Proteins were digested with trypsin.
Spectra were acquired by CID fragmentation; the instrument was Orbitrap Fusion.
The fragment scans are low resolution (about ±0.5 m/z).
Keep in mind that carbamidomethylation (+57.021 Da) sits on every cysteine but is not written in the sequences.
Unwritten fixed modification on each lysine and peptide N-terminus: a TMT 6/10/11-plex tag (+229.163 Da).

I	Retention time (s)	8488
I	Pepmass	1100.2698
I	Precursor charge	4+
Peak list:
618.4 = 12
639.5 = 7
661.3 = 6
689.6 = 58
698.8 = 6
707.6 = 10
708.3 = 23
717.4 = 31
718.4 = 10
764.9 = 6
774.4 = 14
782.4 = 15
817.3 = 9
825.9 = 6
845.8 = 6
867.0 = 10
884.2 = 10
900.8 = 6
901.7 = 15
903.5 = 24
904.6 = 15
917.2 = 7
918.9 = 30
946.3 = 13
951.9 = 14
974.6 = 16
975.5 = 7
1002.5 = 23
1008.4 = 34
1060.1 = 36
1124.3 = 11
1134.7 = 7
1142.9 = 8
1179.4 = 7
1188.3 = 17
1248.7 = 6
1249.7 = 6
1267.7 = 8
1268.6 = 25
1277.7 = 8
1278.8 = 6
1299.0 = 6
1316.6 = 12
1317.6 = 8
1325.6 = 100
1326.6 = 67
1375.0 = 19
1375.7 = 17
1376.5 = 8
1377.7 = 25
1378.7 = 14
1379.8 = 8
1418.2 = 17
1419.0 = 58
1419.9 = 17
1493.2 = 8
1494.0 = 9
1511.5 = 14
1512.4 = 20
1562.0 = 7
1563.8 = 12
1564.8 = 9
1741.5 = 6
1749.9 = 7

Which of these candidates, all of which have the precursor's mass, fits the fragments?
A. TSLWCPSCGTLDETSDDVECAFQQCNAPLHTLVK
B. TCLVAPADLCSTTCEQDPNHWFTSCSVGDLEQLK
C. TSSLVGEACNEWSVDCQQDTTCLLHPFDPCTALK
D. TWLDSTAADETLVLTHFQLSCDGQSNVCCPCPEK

TSSLVGEACNEWSVDCQQDTTCLLHPFDPCTALK, listed as C. Tally of matched b and y ions: 7 for A, 8 for B, 28 for C and 4 for D.

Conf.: near certain, 99%
What each peak is: 618.4 = b4; 639.5 = y9^2; 661.3 = y4; 717.4 = b5; 718.4 = b5+i; 774.4 = b6; 825.9 = b13^2; 845.8 = y19^3; 884.2 = y20^3; 903.5 = b7; 904.6 = b7+i; 974.6 = b8; 975.5 = b8+i; 1134.7 = b9; 1248.7 = b10; 1267.7 = y19^2; 1277.7 = y9; 1278.8 = y9+i; 1299.0 = y31^3; 1325.6 = y20^2; 1375.0 = y21^2; 1377.7 = b11; 1378.7 = b11+i; 1418.2 = y22^2; 1511.5 = y23^2; 1563.8 = b12; 1564.8 = b12+i; 1749.9 = b14